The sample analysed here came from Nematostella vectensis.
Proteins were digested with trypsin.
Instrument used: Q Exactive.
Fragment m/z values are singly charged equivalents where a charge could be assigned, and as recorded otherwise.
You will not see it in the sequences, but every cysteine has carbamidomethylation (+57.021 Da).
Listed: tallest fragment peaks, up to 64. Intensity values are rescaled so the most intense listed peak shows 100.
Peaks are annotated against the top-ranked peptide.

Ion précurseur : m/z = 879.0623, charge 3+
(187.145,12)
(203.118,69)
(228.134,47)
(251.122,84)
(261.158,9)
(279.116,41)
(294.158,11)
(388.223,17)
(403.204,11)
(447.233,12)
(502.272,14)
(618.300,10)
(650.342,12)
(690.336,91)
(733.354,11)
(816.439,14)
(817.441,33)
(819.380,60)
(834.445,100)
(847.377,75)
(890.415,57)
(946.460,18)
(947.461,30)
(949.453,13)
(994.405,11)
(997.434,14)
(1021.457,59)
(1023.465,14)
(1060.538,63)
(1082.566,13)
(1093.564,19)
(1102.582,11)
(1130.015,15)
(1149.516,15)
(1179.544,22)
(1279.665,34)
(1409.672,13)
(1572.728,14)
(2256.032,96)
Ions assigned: a2 251.122 | int. FL 261.158 | b2 279.116 | y3 403.204 | y4 502.272 | y6 690.336 | y7 819.380 | y8 890.415 | y9 1021.457 | y10 1149.516 | y12 1409.672 | y13 1572.728 | y19 2256.032
Best hit: FMTPMNFGHYFLQMAEGMVNNR
Estimated confidence: almost certain, 99%
Mods: none | Chemical formula: C117H171N31O31S4 | Intensity explained: 45% | Order not fixed by the main ion series: F1-M2, P4-H9, F11-L12, G17-M18, N20-R22